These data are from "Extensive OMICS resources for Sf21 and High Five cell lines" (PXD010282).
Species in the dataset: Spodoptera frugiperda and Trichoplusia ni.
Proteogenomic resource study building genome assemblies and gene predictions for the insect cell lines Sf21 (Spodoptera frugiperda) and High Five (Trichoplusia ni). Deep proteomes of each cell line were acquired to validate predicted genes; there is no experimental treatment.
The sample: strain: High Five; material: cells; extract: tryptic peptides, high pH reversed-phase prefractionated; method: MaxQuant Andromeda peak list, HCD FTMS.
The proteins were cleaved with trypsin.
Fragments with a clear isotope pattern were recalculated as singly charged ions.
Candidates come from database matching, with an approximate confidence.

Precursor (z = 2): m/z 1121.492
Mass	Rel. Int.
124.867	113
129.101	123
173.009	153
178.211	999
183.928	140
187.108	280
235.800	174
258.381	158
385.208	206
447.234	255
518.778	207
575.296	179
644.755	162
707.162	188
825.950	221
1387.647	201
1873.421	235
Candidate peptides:
  DVLGMEQGEM[Oxidation]ADVFEQWNK | 40%
  DVLGM[Oxidation]EQGEMADVFEQWNK | 20%
Positional isomers that this scan does not fully resolve.
Neutral mass: 2240.969 Da
Fragment ions (first sequence): 129.101 -> y1-18 | 187.108 -> a2 | 385.208 -> b4 | 447.234 -> y3 | 575.296 -> y4